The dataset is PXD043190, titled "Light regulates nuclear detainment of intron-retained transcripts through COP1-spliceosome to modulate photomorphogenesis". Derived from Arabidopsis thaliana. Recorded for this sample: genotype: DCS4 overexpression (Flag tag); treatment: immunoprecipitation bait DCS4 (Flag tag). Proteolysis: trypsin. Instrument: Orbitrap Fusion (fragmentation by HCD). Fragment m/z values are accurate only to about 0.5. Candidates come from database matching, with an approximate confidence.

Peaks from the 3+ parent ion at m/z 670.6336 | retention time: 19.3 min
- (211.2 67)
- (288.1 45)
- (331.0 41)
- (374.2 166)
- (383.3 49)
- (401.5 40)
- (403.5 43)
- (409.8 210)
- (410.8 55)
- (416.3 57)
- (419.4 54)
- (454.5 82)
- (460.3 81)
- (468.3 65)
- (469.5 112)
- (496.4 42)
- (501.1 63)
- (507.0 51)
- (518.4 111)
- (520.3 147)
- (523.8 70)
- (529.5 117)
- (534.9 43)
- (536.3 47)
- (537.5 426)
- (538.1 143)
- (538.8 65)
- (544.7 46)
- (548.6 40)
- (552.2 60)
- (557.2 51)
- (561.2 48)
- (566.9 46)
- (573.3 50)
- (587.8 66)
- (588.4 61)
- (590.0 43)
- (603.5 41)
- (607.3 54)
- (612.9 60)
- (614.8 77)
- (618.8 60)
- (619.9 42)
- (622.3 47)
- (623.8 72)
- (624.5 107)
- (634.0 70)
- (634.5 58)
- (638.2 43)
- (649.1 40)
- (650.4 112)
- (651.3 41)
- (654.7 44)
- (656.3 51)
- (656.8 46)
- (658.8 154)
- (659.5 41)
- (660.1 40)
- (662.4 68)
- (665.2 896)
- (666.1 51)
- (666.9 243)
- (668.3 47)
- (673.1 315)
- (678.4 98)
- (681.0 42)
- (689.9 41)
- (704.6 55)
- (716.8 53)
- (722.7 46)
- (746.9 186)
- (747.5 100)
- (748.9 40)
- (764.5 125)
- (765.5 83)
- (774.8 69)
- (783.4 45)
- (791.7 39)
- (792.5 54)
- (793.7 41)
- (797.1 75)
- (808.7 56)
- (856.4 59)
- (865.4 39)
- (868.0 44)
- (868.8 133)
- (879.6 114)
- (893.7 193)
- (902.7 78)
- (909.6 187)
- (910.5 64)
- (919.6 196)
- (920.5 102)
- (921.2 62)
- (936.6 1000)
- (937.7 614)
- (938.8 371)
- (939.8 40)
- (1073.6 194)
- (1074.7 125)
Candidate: SRDHT(-h2o)VSATHGDMDQNTR
Confidence: 35%
Runners-up: SRD(-h2o)HTVSATHGDMDQNTR (prob. 30%); S(-h2o)RDHTVSATHGDMDQNTR (prob. 15%)
Precursor neutral mass: 2008.879 Da
Labelled peaks for the first candidate: 469.5 [b_9++], 496.4 [b_4], 518.4 [y_4], 537.5 [y_9++], 538.1 [b_10++], 666.9 [y_12++], 678.4 [b_6], 746.9 [b_14++], 764.5 [y_6], 879.6 [y_7], 909.6 [b_17-H2O++ or a_9], 919.6 [b_9-H2O], 920.5 [b_9-H2O isotope], 936.6 [y_8], 937.7 [y_8 isotope], 1073.6 [y_9]